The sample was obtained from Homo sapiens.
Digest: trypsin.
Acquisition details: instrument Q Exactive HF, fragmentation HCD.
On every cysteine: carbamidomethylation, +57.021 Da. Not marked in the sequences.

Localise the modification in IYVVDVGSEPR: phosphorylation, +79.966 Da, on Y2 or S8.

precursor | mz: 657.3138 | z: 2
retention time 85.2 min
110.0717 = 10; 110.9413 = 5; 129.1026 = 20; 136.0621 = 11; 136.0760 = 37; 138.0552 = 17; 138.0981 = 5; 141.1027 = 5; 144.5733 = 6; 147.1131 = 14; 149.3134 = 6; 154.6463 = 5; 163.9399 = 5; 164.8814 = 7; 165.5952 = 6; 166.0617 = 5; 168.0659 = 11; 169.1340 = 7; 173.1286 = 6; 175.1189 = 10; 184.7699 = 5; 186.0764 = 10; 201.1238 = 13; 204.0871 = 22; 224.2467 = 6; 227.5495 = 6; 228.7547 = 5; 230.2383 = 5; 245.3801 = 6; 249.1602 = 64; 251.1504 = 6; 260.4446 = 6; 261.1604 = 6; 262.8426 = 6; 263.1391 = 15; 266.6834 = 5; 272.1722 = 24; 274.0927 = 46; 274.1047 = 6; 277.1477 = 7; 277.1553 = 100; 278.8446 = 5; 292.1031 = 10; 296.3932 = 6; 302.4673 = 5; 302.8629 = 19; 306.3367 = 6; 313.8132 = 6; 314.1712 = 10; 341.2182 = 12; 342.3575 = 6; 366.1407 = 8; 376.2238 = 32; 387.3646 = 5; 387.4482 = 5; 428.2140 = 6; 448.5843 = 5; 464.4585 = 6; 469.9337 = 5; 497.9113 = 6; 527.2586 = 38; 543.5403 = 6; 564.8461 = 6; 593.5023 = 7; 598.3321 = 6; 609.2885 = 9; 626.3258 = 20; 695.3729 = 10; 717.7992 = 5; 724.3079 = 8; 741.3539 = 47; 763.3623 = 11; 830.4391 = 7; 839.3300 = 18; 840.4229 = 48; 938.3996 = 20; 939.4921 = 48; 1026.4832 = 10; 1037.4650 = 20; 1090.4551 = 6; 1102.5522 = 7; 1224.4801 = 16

b2 at 277.1553, b3 at 376.2238 and y8 at 938.3996 will fit S8 but will not fit Y2. The location is S8: IYVVDVGS(ph)EPR.

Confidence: 99%
Peak identities:
277.1553  b2
249.1602  a2
939.4921  y9-H3PO4
840.4229  y8-H3PO4
741.3539  y7-H3PO4
527.2586  y5-H3PO4
136.0760  immonium Y
376.2238  b3
272.1722  y2
626.3258  y6-H3PO4
938.3996  y8
1037.4650  y9
839.3300  y7
263.1391  int(YV)
175.1189  y1
314.1712  int(VVD)
724.3079  y6
1102.5522  y10-H3PO4